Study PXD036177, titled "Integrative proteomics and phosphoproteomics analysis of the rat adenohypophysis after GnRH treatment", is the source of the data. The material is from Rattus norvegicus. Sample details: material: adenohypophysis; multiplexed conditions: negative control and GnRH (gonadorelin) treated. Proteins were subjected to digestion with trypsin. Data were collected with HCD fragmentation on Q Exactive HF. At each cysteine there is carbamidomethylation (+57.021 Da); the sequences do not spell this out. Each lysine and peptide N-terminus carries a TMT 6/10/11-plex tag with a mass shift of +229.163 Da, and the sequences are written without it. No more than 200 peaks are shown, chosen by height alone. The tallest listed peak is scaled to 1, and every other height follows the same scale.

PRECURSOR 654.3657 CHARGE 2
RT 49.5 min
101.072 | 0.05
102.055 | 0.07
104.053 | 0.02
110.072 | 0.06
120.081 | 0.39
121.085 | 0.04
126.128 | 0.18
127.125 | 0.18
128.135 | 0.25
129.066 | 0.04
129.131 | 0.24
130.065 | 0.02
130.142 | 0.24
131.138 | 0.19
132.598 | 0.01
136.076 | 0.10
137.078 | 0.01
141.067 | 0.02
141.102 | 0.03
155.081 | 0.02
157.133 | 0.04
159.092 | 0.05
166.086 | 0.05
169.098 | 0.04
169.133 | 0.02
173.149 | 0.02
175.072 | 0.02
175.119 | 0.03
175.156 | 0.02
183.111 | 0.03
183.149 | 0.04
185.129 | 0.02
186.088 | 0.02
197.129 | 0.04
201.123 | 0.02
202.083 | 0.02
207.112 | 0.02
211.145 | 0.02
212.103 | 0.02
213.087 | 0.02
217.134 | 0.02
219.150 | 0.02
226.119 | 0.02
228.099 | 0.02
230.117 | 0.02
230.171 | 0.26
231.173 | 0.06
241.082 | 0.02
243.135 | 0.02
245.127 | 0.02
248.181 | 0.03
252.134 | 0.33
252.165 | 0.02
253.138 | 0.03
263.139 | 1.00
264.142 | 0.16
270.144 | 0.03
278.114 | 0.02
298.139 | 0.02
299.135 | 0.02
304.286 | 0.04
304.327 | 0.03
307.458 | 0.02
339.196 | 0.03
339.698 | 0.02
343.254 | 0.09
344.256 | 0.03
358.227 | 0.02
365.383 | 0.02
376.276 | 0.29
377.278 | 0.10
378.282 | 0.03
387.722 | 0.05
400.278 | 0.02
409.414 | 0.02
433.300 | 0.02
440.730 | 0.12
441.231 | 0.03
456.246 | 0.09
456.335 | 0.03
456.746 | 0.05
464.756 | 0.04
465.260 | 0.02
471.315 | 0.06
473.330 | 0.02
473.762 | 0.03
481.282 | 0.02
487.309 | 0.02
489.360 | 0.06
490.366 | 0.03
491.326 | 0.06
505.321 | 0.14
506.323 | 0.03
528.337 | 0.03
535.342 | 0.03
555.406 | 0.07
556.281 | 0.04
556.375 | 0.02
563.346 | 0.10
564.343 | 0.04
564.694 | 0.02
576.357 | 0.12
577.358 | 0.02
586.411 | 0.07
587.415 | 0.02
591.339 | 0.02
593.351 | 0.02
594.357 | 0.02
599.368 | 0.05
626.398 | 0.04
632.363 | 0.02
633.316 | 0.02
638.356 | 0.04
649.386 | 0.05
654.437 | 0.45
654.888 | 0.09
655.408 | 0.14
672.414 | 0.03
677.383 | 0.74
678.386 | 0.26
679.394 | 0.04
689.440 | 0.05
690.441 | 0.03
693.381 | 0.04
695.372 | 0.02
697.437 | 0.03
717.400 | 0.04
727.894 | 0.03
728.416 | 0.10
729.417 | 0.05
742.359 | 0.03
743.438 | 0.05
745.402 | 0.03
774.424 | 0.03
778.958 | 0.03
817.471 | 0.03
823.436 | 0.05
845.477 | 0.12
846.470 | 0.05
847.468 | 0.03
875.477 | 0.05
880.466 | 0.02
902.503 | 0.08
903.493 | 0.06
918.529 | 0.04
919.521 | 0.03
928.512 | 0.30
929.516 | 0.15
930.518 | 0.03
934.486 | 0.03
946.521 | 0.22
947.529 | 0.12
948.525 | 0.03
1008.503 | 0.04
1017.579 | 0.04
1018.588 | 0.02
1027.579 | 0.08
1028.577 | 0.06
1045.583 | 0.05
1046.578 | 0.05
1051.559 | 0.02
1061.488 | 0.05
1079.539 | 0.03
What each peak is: [(166.086, "y1+"), (263.139, "y2+"), (745.402, "y7+"), (343.254, "b1+"), (400.278, "b2+"), (563.346, "b3+"), (677.383, "b4+"), (774.424, "b5+"), (845.477, "b6+"), (946.521, "b7+"), (1045.583, "b8+"), (245.127, "y2-H2O+"), (928.512, "b7-H2O+"), (1027.579, "b8-H2O+"), (535.342, "a3+"), (649.386, "a4+"), (918.529, "a7+"), (141.102, "internal-PA-CO"), (169.098, "internal-PA"), (169.133, "internal-VP-CO"), (183.111, "internal-TV-H2O"), (197.129, "internal-VP"), (201.123, "internal-TV"), (212.103, "internal-NP"), (252.134, "internal-PAT-H2O"), (270.144, "internal-PAT"), (278.114, "internal-YN"), (120.081, "immonium F"), (136.076, "immonium Y"), (230.171, "tag ion"), (126.128, "reporter"), (127.125, "reporter"), (128.135, "reporter"), (129.131, "reporter"), (130.142, "reporter"), (131.138, "reporter"), (121.085, "immonium F iso1"), (137.078, "immonium Y iso1"), (231.173, "tag ion iso1"), (253.138, "internal-PAT-H2O iso1"), (264.142, "y2+ iso1"), (344.256, "b1+ iso1"), (678.386, "b4+ iso1"), (679.394, "b4+ iso2"), (929.516, "b7-H2O+ iso1"), (930.518, "b7-H2O+ iso2"), (947.529, "b7+ iso1"), (948.525, "b7+ iso2"), (1028.577, "b8-H2O+ iso1"), (1046.578, "b8+ iso1")]
Leading candidate: IGYNPATVPF
Posterior probability: 0.99
Theoretical neutral mass: 1306.7124 Da
Mass error: +3.4 ppm
Share of listed intensity explained: 58%
Termini: one end was not made by the enzyme
Order not fixed by the main ion series: none